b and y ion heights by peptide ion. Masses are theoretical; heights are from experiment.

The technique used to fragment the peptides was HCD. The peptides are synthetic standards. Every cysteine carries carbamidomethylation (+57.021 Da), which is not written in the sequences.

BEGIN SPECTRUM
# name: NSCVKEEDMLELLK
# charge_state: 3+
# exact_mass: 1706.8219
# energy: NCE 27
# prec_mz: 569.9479
m/z  rel. int.  annotation
147.113  279  y1
187.144  198  y3 2+
202.082  255  b2
260.197  119  y2
308.207  51  y5 2+
362.113  57  b3
373.281  152  y3
373.728  48  y6 2+
481.698  39  b8 2+
502.324  385  y4
615.408  400  y5
624.331  311  y10 2+
673.865  358  y11 2+
746.448  193  y6
753.881  1000  y12 2+
797.397  595  y13 2+
861.475  194  y7
962.388  75  b8
990.518  115  y8
1093.429  48  b9
1119.560  138  y9
END SPECTRUM

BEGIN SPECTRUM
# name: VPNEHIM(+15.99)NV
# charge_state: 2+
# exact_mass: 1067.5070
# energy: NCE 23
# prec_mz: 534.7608
m/z  rel. int.  annotation
118.086  13  y1
197.128  53  b2
232.129  140  y2
311.171  6  b3
345.682  7  b6 2+
379.165  113  y3
419.200  94  b7 2+
436.700  12  y7 2+
440.214  14  b4
476.221  334  b8 2+
485.227  1000  y8 2+
492.249  35  y4
577.273  53  b5
629.308  19  y5
690.357  111  b6
758.350  9  y6
837.392  178  b7
872.393  129  y7
951.435  35  b8
969.446  178  y8
END SPECTRUM

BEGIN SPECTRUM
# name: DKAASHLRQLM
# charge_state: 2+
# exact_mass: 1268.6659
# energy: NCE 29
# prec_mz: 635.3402
m/z  rel. int.  annotation
150.058  44  y1
244.129  214  b2
263.142  42  y2
315.166  206  b3
386.203  188  b4
391.201  33  y3
399.226  25  y6 2+
440.243  37  b8 2+
442.742  38  y7 2+
473.235  62  b5
478.261  95  y8 2+
504.273  285  b9 2+
513.779  462  y9 2+
547.302  353  y4
560.815  1000  b10 2+
577.827  641  y10 2+
610.294  104  b6
660.386  237  y5
723.378  98  b7
797.445  276  y6
879.480  70  b8
884.477  452  y7
955.514  435  y8
1007.538  24  b9
1026.551  462  y9
1120.622  11  b10
END SPECTRUM

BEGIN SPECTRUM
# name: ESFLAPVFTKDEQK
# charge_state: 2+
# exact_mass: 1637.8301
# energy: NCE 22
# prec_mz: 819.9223
m/z  rel. int.  annotation
147.113  14  y1
275.171  47  y2
364.150  148  b3
404.214  48  y3
477.234  133  b4
519.241  27  y4
546.290  86  y9 2+
548.271  242  b5
581.809  99  y10 2+
638.351  70  y11 2+
711.885  100  y12 2+
748.384  23  y6
755.401  24  y13 2+
895.452  26  y7
1091.573  1000  y9
1162.610  241  y10
1235.631  24  b11
1275.694  18  y11
1364.673  27  b12
END SPECTRUM

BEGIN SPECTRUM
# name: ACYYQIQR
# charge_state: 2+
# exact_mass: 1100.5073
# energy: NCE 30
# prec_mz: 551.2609
m/z  rel. int.  annotation
175.119  94  y1
232.075  450  b2
303.178  100  y2
354.195  3  y5 2+
395.138  84  b3
416.262  138  y3
435.727  6  y6 2+
515.742  41  y7 2+
544.320  258  y4
558.202  13  b4
707.383  585  y5
799.344  4  b6
870.447  1000  y6
1030.477  22  y7
END SPECTRUM

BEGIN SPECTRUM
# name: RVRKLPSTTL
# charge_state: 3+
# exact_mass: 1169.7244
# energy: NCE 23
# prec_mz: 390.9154
m/z  rel. int.  annotation
132.102  326  y1
233.150  146  y2
375.758  6  b6 2+
419.275  41  b7 2+
469.798  341  b8 2+
520.322  1000  b9 2+
END SPECTRUM

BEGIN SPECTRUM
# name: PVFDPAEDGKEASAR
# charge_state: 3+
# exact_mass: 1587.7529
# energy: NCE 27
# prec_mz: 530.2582
m/z  rel. int.  annotation
175.119  44  y1
197.128  319  b2
359.696  168  y7 2+
404.225  54  y4
417.209  57  y8 2+
459.224  141  b4
481.731  40  y9 2+
517.249  57  y10 2+
533.268  113  y5
565.775  793  y11 2+
623.289  193  y12 2+
696.823  1000  y13 2+
718.384  75  y7
746.357  263  y14 2+
833.411  47  y8
962.454  89  y9
END SPECTRUM

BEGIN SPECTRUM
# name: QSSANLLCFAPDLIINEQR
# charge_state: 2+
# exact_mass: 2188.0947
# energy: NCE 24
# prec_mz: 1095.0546
m/z  rel. int.  annotation
175.119  48  y1
216.098  30  b2
303.178  74  y2
374.167  30  b4
432.220  55  y3
488.210  54  b5
546.263  182  y4
601.294  83  b6
659.347  249  y5
714.378  129  b7
772.431  95  y6
794.911  11  y13 2+
874.409  61  b8
885.515  102  y7
987.509  15  y17 2+
1000.542  38  y8
1021.477  56  b9
1092.514  186  b10
1097.595  1000  y9
1168.632  465  y10
1304.594  11  b12
1315.700  296  y11
1417.678  19  b13
1475.731  548  y12
1530.762  34  b14
1588.815  245  y13
1643.846  21  b15
1701.899  58  y14
1815.942  25  y15
END SPECTRUM